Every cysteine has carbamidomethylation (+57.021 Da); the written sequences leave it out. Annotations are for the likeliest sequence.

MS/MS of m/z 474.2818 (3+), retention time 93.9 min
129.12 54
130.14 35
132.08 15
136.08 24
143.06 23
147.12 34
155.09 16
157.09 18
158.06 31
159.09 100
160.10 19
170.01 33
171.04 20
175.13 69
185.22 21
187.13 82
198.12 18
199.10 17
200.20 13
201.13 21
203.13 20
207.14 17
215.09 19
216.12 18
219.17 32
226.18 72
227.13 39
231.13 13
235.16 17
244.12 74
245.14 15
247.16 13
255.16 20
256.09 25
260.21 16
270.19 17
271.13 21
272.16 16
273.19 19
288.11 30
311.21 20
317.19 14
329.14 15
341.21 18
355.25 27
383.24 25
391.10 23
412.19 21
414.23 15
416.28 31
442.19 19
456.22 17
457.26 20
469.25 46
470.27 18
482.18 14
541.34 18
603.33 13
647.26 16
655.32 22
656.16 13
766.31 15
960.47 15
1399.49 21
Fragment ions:
147.12	y1
244.12	y2
469.25	y4
235.16	y4++
655.32	y5
603.33	y10++
329.14	b3
442.19	b4
541.34	b5
271.13	b5++
129.12	y1-H2O
226.18	y2-H2O
355.25	y3-NH3
198.12	b2-H2O
766.31	b7 or y6-NH3
159.09	Imm-W
470.27	y4 13C
Ranking: {"SKLIVPQWPQPK": "almost certain"}
Modifications: none
Monoisotopic mass: 1419.8238 Da
Mass error: -0.2 ppm
Bond coverage: 8 of 11
From protein: Purine nucleoside phosphorylase YfiH (yfiH, P33644)
Residues: 2-13
Species: Escherichia coli
Observed mass: 1419.824 Da
Residues the ladder does not order: S1-K2, P6-Q7, P9-Q10

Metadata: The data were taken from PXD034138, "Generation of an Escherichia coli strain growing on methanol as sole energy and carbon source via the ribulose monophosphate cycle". Taxon: Escherichia coli. Enzyme used for proteolysis: trypsin. Measured on Orbitrap Fusion Lumos. The fragment scans are low resolution (about ±0.5 m/z).